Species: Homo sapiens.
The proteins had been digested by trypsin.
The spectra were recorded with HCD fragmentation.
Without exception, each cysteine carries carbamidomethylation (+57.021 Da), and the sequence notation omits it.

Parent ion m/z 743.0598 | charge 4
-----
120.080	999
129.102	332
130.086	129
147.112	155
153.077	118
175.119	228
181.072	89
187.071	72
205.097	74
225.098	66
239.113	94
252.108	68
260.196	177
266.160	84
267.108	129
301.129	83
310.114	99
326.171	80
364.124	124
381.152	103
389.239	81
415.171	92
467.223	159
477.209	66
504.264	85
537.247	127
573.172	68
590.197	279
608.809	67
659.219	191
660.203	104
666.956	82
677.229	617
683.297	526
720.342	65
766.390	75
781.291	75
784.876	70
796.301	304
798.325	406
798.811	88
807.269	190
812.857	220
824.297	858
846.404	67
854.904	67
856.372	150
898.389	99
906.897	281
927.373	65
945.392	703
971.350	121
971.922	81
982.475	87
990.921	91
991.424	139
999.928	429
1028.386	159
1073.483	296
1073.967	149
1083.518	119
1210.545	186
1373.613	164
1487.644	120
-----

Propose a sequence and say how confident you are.
(carb)-CRDDSFFGETSHNYHKFDSEYER
Match confidence: confident

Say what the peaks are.
120.080 imm F, 824.297 b6, 945.392 y7, 677.229 b5, 683.297 y5, 999.928 y16++, 798.325 y6, 796.301 a6, 1073.483 y8, 906.897 y14++, 590.197 b4, 175.119 y1, 812.857 y12++, 659.219 b5-H2O, 807.269 b6-NH3, 1210.545 y9, 1373.613 y10, 1028.386 b8, 467.223 y3, 856.372 y13++, 991.424 y16-NH3++, 537.247 y8++, 1487.644 y11, 660.203 b5-NH3, 898.389 y14-NH3++, 415.171 internal HNY, 990.921 y16-H2O++, 798.811 b13++, 266.160 internal HK, 301.129 internal YH, 666.956 y16+++, 781.291 y6-NH3, 205.097 internal FG, 187.071 internal GE, 252.108 internal HN, 573.172 b4-NH3, 225.098 internal SH, 927.373 y7-H2O